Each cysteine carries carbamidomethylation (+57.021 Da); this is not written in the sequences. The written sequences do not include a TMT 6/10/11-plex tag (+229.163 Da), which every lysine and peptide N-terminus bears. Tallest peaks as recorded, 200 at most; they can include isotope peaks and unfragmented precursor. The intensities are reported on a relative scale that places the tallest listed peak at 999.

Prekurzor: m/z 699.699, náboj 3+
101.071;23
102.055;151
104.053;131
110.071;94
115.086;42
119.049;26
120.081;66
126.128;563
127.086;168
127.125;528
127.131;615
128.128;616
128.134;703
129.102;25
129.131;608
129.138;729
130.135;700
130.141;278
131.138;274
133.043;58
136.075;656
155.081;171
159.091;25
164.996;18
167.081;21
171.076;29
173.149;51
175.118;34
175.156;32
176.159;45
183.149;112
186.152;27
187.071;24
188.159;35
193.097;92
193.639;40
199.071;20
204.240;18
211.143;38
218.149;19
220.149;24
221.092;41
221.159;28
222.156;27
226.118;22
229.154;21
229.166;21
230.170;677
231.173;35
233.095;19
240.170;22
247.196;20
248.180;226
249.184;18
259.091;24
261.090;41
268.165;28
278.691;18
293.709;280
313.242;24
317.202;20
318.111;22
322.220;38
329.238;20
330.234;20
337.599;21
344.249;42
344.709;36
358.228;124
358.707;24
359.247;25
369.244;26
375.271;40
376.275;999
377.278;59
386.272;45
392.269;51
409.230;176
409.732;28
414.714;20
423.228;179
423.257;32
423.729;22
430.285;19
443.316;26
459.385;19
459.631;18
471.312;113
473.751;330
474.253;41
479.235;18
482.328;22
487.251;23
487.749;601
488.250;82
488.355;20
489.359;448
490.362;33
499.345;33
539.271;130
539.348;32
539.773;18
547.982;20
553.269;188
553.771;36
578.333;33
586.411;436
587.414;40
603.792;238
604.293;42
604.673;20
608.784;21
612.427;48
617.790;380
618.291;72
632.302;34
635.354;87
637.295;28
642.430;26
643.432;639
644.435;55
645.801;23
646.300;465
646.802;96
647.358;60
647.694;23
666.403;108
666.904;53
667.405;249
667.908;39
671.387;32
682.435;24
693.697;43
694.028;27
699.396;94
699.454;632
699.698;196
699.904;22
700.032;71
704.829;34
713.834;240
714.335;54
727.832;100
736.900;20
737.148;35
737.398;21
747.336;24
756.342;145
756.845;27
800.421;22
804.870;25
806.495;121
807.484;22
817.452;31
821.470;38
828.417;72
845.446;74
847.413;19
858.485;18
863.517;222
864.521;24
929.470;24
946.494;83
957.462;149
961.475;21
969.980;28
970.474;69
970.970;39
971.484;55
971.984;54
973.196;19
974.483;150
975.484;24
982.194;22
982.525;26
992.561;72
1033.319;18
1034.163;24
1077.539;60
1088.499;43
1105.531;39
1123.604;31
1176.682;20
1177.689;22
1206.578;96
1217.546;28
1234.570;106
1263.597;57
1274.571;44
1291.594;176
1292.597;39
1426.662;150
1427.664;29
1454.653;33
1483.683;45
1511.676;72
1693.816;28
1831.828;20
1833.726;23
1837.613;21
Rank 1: RLGCEEMEGYGPLK, almost certain
Calculated mass: 2096.0800 Da
Neutral mass: 2096.075 Da
Residues whose order the peaks leave open: L2-G3
Peak annotations: 376.275 is y1, 489.359 is y2, 586.411 is y3, 293.709 is y3(2+), 643.432 is y4, 322.220 is y4(2+), 806.495 is y5, 863.517 is y6, 992.561 is y7, 1123.604 is y8, 386.272 is b1, 193.639 is b1(2+), 278.691 is b3(2+), 358.707 is b4(2+), 845.446 is b5, 423.228 is b5(2+), 974.483 is b6, 487.749 is b6(2+), 1105.531 is b7, 553.269 is b7(2+), 1234.570 is b8, 617.790 is b8(2+), 1291.594 is b9, 646.300 is b9(2+), 1454.653 is b10, 727.832 is b10(2+), 1511.676 is b11, 756.342 is b11(2+), 804.870 is b12(2+), 359.247 is y1-NH3, 1693.816 is y13-H2O, 847.413 is y13-H2O(2+), 482.328 is b2-NH3, 539.348 is b3-NH3, 828.417 is b5-NH3, 414.714 is b5-NH3(2+), 957.462 is b6-NH3, 479.235 is b6-NH3(2+), 1088.499 is b7-NH3, 1217.546 is b8-NH3, 608.784 is b8-H2O(2+), 1274.571 is b9-NH3, 637.295 is b9-H2O(2+), 747.336 is b11-H2O(2+), 817.452 is a5, 946.494 is a6, 1077.539 is a7, 1206.578 is a8, 1263.597 is a9, 1426.662 is a10, 1483.683 is a11, 693.697 is p-H2O(3+), 699.698 is p(3+), 127.086 is internal-GP-CO, 155.081 is internal-GP, 183.149 is internal-PL-CO, 187.071 is internal-EG, 193.097 is internal-GY-CO, 211.143 is internal-PL, 221.092 is internal-GY, 233.095 is internal-EM-CO, 259.091 is internal-EE, 261.090 is internal-EM, 268.165 is internal-GPL, 318.111 is internal-MEG, 102.055 is immonium E, 104.053 is immonium M, 133.043 is immonium C(cam), 136.075 is immonium Y, 230.170 is intact tag, 126.128 is tag reporter, 127.125 is tag reporter, 127.131 is tag reporter, 128.128 is tag reporter, 128.134 is tag reporter, 129.131 is tag reporter, 129.138 is tag reporter, 130.135 is tag reporter, 130.141 is tag reporter, 131.138 is tag reporter, 231.173 is intact tag iso1, 377.278 is y1 iso1, 423.729 is b5(2+) iso1, 488.250 is b6(2+) iso1, 490.362 is y2 iso1, 553.771 is b7(2+) iso1, 587.414 is y3 iso1, 618.291 is b8(2+) iso1, 644.435 is y4 iso1, 646.802 is b9(2+) iso1, 694.028 is p-H2O(3+) iso1, 700.032 is p(3+) iso1, 756.845 is b11(2+) iso1, 864.521 is y6 iso1, 975.484 is b6 iso1, 1292.597 is b9 iso1, 1427.664 is a10 iso1

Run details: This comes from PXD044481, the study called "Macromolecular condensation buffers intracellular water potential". The sample analysed here came from Mus musculus. Sample details: material: primary lung fibroblasts; tmt channels: control, hypoosmotic, hyperosmotic, low temperature, high temperature (duplicates) mixed in one run. The protein sample was treated with trypsin for digestion. The fragmentation method was HCD, and the measurements were made on Q Exactive.